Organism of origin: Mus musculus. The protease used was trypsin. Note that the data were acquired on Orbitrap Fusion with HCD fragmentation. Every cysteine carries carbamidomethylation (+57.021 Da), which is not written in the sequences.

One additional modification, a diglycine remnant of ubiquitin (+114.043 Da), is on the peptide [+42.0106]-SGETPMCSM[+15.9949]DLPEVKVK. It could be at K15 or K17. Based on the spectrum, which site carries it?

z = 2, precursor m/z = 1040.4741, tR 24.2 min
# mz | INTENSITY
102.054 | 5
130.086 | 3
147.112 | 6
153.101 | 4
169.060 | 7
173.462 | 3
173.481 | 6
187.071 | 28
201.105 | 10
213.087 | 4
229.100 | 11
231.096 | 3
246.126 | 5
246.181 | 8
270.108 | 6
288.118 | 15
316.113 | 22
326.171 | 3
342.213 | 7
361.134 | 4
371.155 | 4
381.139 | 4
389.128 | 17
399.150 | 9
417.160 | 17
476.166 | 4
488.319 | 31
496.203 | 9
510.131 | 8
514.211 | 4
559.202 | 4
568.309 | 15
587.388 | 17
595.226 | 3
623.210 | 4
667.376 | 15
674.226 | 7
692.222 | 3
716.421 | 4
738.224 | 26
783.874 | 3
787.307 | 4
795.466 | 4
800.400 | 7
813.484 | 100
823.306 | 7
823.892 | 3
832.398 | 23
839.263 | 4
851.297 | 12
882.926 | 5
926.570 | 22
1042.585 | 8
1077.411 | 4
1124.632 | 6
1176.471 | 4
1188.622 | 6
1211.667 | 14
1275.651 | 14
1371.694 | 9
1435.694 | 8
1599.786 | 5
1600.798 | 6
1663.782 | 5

Ion evidence (y1 at 147.112 and y2 at 246.181) fits K15, not K17. The site of modification is K15; the peptide is [+42.0106]-SGETPMCSM[+15.9949]DLPEVK[+114.0429]VK.

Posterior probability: 0.99
Fragment ions:
ion	m/z
a1	102.054
y1-NH3	130.086
y1	147.112
b2-H2O	169.060
b2	187.071
int PM-CO	201.105
int ET-H2O	213.087
int PM	229.100
int ET	231.096
y2	246.181
a3	288.118
b3	316.113
int DLP	326.171
int VK[+114.0429]	342.213
int PMC	389.128
b4-H2O	399.150
b4	417.160
int PMCS	476.166
y3	488.319
b5-H2O	496.203
int CSM[+15.9949]D	510.131
b5	514.211
int PEVK[+114.0429]	568.309
y4	587.388
int PEVK[+114.0429]V	667.376
y5	716.421
int PMCSM[+15.9949]D	738.224
y12^2	783.874
y6-H2O	795.466
y13-CH4SO^2	800.400
y6	813.484
y13-NH3^2	823.892
y13^2	832.398
y14^2	882.926
y7	926.570
y9-CH4SO	1124.632
y9	1188.622
y10-CH4SO	1211.667
y10	1275.651
y11-CH4SO	1371.694
y11	1435.694
y13-CH4SO	1599.786
y13-CH4SO 13C	1600.798
y13	1663.782